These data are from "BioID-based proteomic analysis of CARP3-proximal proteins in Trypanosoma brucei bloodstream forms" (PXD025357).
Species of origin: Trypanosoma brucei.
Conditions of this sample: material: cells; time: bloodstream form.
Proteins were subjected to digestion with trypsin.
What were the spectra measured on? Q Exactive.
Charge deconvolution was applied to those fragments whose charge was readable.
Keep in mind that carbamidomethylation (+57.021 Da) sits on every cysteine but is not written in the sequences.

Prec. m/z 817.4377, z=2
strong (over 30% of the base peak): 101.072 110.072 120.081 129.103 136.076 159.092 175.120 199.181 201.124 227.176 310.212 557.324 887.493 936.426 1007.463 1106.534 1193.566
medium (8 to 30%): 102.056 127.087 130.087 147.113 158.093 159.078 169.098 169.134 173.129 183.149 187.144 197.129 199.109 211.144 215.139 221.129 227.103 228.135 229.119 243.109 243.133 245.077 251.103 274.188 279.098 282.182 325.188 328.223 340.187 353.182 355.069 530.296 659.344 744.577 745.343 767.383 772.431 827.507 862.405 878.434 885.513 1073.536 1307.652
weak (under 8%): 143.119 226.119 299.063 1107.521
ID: LLTLSVACMEELVR
Confidence: confident, 99%
Theoretical neutral mass: 1632.8579 Da
Error: +1.8 ppm
Matched intensity: 31%
Source protein: HEAT repeat-containing protein 1 (Tb09.160.1560, Q38FN3)
Order not fixed by the main ion series: C8-L12
Annotation:
| m/z | ion |
|---|---|
| 102.056 | E immonium |
| 158.093 | y1-NH3+ |
| 175.120 | y1+ |
| 199.181 | a2+ |
| 227.176 | b2+ |
| 274.188 | y2+ |
| 310.212 | b3-H2O+ |
| 328.223 | b3+ |
| 936.426 | y7+ |
| 1007.463 | y8+ |
| 1106.534 | y9+ |
| 1193.566 | y10+ |